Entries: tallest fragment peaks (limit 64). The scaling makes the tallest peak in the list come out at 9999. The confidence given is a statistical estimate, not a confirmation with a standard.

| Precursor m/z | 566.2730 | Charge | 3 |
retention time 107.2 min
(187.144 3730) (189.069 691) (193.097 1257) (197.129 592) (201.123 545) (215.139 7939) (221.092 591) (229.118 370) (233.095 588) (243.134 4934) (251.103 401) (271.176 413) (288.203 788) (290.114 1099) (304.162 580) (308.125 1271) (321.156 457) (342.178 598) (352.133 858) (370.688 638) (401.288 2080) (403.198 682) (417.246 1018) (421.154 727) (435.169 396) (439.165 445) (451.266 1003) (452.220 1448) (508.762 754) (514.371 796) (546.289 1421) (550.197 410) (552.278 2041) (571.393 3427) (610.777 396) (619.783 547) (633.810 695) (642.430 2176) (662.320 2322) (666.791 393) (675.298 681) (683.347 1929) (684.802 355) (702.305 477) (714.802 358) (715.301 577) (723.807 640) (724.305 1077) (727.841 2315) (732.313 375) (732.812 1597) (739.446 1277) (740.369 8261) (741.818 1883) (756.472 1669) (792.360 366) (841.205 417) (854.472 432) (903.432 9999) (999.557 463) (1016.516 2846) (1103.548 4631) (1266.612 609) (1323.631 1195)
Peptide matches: {"LEMGYSLYGHEIER": "confident, 99%"}
Formula: C75H113N19O24S
Theoretical neutral mass: 1695.7927 Da
Precursor error: +2.7 ppm
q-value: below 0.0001
Protein: Aminomethyltransferase (gcvT, Q8KBJ9)
Species: Chlorobaculum tepidum
Measured neutral mass: 1695.797 Da
Stretches of unproven order: E13-R14
Peak identities: y2 (304.162); y3 (417.246); y4 (546.289); y5 (683.347); y5++ (342.178); y6 (740.369); y6++ (370.688); y7 (903.432); y7++ (452.220); y8 (1016.516); y8++ (508.762); y9 (1103.548); y9++ (552.278); y10 (1266.612); y10++ (633.810); y11 (1323.631); y11++ (662.320); y12++ (727.841); y13++ (792.360); b2 (243.134); a2 (215.139); int(MG) (189.069); int(GY-CO) (193.097); int(SL) (201.123); int(GY) (221.092); int(YS) (251.103); int(GYS-H2O) (290.114); int(GYS) (308.125); int(MGY) (352.133); int(MGYS) (439.165)

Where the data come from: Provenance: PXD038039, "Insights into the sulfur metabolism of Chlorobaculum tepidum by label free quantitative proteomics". Sample: Chlorobaculum tepidum TLS. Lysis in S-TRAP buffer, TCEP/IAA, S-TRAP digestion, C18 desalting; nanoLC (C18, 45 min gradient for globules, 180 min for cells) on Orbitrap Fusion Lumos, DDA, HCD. Experimental condition: material: whole cell lysate; time: 40 hours post incubation. enzyme=trypsin. Precursor fragmentation: HCD.